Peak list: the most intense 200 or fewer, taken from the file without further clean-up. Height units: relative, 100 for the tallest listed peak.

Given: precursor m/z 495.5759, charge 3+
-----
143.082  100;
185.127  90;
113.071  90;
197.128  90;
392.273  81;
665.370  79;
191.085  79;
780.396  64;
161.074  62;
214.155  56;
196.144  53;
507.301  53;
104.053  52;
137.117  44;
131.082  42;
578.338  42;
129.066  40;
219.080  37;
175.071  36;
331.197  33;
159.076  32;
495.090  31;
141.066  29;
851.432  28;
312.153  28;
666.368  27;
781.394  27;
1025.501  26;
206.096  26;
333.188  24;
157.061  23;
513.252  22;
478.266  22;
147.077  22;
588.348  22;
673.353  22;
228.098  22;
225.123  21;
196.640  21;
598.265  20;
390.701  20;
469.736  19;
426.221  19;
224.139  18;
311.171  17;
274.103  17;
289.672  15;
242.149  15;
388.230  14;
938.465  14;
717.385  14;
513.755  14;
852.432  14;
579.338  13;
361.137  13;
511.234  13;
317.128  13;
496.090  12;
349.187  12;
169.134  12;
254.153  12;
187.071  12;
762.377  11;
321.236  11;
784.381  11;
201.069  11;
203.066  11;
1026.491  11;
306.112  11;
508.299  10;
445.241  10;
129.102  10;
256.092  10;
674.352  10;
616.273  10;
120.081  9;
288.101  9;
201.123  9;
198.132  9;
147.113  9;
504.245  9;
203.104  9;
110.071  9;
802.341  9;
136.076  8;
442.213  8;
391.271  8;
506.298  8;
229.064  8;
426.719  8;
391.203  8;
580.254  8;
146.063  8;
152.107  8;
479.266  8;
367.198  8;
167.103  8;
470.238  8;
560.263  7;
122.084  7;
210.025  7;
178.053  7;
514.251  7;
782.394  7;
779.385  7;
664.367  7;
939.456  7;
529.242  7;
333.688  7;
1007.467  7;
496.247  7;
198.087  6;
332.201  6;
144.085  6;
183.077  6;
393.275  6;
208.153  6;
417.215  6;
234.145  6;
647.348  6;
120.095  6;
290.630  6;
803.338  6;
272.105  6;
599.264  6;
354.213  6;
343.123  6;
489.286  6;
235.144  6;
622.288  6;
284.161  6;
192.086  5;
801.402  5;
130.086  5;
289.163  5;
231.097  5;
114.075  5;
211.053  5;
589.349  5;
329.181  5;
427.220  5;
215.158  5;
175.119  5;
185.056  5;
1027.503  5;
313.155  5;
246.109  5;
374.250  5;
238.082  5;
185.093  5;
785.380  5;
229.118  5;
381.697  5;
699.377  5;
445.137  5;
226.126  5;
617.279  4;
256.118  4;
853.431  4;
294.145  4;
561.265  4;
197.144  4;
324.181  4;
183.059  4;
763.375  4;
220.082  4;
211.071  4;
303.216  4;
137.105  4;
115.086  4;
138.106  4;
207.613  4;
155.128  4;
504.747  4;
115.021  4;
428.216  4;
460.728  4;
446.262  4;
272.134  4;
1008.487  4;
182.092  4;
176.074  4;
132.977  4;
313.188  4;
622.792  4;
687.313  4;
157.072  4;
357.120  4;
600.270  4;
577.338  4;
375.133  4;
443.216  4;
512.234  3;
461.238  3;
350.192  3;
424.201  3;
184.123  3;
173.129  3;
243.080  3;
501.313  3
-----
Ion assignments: Imm-M (104.053), internal SA-28 (131.082), internal SA-18 (141.066), internal SS-28 (147.077), internal SS-18 (157.061), internal SA (159.076), internal LS-28 (173.129), internal SS (175.071), internal SS+i (176.074), internal DS-18 (185.056), y1 (185.127), internal AD (187.071), internal SM-28 (191.085), internal SM-28+i (192.086), y3^2 (196.640), y3^2+i (197.144), internal SM-18 (201.069), internal LS (201.123), internal DS (203.066), internal AK[Label:13C(6)15N(2)] (208.153), a2 (214.155), a2+i (215.158), internal SM (219.080), internal SM+i (220.082), b2-18 (224.139), b2-17 (225.123), b2-17+i (226.126), internal SSA-18 (228.098), b2 (242.149), internal SSA (246.109), y4^2 (254.153), internal SAD-18 (256.092), internal SAD (274.103), internal SMS-18 (288.101), y5^2 (289.672), internal SMS (306.112), b3-18 (311.171), b3-17 (312.153), b3-17+i (313.155), y2 (321.236), y6-18^2 (324.181), b3 (329.181), y6^2 (333.188), y6^2+i (333.688), internal SSAD (361.137), y7-18^2 (381.697), y7^2 (390.701), y7^2+i (391.203), y3 (392.273), y3+i (393.275), y8-18^2 (417.215), y8^2 (426.221), y8^2+i (426.719), y8^2+2i (427.220), b4-18 (442.213), b4-18+i (443.216), y9-18^2 (460.728), y9^2 (469.736), y9^2+i (470.238), y4-18 (489.286), y10-18^2 (504.245), y10-18^2+i (504.747), y4 (507.301), y10^2 (513.252), y10^2+i (513.755), y10^2+2i (514.251), b5-18 (529.242), y5 (578.338), y5+i (579.338), b6-18 (616.273), b6-18+i (617.279), y12^2 (622.288), y12^2+i (622.792), y6 (665.370), y6+i (666.368), b7-18 (687.313), y7 (780.396), y7+i (781.394), y7+2i (782.394), b8-18 (802.341), b8-18+i (803.338), y8 (851.432), y8+i (852.432), y8+2i (853.431), y9 (938.465), y10 (1025.501)
Suggested sequence: QLSMSSADSADAK[Label:13C(6)15N(2)]R[Label:13C(6)15N(4)]
How sure: near certain
Alternatives: none
Chemical formula: C45[13C]12H99N13[15N]6O24S
Calculated monoisotopic mass: 1483.7056 Da
Precursor mass error: +0.2 ppm
Cleavages seen: 12 of 13
Taxon: Homo sapiens
Order taken from the database: Q1-L2

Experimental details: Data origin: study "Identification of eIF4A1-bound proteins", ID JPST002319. organism=Homo sapiens. Experimental condition: strain: HEK293; material: cells; extract: streptavidin pulldown; silac mix: light naive cells vs heavy SBP-tagged eIF4A1-expressing cells. Digest: trypsin. Measured on Q Exactive.